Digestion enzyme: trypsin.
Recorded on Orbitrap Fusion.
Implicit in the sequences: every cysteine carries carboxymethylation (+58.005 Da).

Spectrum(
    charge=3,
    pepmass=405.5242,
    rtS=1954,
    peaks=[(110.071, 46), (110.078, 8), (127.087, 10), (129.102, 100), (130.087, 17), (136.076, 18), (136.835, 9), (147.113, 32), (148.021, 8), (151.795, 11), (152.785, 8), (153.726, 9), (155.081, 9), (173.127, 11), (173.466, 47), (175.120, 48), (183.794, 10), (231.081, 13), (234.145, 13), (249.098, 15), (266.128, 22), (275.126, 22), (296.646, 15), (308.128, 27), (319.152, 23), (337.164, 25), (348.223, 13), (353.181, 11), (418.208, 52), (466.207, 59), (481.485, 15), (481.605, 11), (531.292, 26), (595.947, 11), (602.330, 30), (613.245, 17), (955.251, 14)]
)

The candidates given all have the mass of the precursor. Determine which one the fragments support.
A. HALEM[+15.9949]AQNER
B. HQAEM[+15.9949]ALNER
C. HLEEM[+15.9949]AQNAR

B fits best.

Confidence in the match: 99%
Fragment matches:
466.207: b4
418.208: y3
175.120: y1
110.071: imm. H
602.330: y5
531.292: y4
337.164: b3
319.152: b3-H2O
266.128: b2
613.245: b5
249.098: b2-NH3